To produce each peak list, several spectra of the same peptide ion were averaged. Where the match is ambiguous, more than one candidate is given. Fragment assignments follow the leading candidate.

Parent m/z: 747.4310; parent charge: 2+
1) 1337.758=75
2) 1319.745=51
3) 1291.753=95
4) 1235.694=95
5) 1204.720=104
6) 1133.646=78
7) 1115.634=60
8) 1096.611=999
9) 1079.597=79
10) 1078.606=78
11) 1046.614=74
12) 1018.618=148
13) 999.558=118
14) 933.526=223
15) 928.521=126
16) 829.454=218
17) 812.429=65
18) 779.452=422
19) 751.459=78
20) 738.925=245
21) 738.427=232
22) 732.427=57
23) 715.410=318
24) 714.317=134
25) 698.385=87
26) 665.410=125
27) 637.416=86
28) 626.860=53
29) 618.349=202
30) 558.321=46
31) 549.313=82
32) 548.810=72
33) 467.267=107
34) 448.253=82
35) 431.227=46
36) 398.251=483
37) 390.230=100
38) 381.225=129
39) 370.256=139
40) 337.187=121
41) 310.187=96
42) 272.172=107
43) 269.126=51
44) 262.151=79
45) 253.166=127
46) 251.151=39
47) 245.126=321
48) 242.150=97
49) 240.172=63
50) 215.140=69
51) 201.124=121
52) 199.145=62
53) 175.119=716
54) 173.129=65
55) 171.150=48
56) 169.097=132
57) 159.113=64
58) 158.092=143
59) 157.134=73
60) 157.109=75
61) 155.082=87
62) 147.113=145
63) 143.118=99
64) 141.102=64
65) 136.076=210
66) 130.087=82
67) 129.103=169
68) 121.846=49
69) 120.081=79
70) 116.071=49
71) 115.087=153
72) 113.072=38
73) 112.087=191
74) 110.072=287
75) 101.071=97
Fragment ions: a2 = 101.071, immonium R-NH3 = 112.087, internal PA-CO = 141.102, internal PG = 155.082, y1-H2O = 157.109, y1-NH3 = 158.092, internal PA = 169.097, internal IS-CO = 173.129, y1 = 175.119, internal IS = 201.124, b3 = 242.150, y2-NH3 = 245.126, y2 = 262.151, internal NPG = 269.126, a4 = 370.256, b4-NH3 = 381.225, b8++ = 390.230, b4 = 398.251, y4-NH3 = 431.227, y4 = 448.253, b10++ = 467.267, y11++ = 548.810, b6-NH3 = 549.313, b12-H2O++ = 558.321, y12++ = 626.860, a7 = 637.416, b7 = 665.410, y7-NH3 = 698.385, y7 = 715.410, precursor-H2O++ = 738.427, precursor-NH3++ = 738.925, a8 = 751.459, b8 = 779.452, y8-NH3 = 812.429, y8 = 829.454, y9 = 928.521, b10 = 933.526, y10 = 999.558, a11 = 1018.618, b11 = 1046.614, y11-H2O = 1078.606, y11-H2O M+1 = 1079.597, y11 = 1096.611, b12-H2O = 1115.634, b12 = 1133.646, y12-NH3 = 1235.694, a14 = 1291.753, b14 = 1319.745
First choice: AGIRPAVNPGISVSR [very high, 99%]
Molecular formula: C64H112N22O19
Protein: ATP synthase subunit alpha (atpA, P0ABB0)
Species: Escherichia coli
Stretches of unproven order: A1-I3, P9-G10

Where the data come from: The biological material was derived from Escherichia coli. Frag. method: HCD.